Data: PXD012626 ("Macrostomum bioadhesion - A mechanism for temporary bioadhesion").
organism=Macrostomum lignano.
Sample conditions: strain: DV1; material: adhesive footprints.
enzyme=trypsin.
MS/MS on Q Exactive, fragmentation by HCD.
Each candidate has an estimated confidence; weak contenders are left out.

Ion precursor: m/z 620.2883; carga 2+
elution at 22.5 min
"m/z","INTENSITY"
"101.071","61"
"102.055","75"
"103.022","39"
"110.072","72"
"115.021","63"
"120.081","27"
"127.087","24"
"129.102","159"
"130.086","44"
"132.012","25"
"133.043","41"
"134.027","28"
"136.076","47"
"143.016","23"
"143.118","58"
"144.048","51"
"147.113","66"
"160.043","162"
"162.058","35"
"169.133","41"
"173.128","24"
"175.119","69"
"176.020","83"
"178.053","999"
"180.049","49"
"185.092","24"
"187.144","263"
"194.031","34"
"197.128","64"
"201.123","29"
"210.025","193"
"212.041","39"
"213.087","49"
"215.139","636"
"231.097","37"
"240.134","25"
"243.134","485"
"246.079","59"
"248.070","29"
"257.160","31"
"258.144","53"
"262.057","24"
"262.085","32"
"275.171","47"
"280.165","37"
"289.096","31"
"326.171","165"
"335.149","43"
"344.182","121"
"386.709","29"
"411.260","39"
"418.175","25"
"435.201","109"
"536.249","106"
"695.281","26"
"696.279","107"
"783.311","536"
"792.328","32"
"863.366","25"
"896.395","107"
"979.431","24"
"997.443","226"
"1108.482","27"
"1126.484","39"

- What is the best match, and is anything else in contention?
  {"LETISC[+57.0215]TC[+57.0215]QK": "99%"}

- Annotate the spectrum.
  101.071 is immonium Q, 102.055 is immonium E, 129.102 is y1-H2O, 130.086 is y1-NH3, 133.043 is immonium C(cam), 147.113 is y1, 173.128 is int IS-CO, 201.123 is int IS, 213.087 is int ET-H2O, 215.139 is a2, 231.097 is int ET, 243.134 is b2, 248.070 is int SC[+57.0215], 257.160 is y2-H2O, 258.144 is y2-NH3, 262.085 is int C[+57.0215]T, 275.171 is y2, 289.096 is int C[+57.0215]Q, 326.171 is b3-H2O, 344.182 is b3, 418.175 is y3-NH3, 435.201 is y3, 536.249 is y4, 696.279 is y5, 783.311 is y6, 896.395 is y7, 979.431 is y8-H2O, 997.443 is y8, 1108.482 is y9-H2O, 1126.484 is y9

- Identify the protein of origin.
  GON domain-containing protein (A0A1I8G1P9), residues 1836 to 1845.

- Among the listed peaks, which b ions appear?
  b2 and b3.

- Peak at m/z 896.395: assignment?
  At m/z 896.395 the ion is y7, which denotes the last 7 residues (ISCTCQK), charge 1+.

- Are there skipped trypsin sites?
  Missed sites: 0.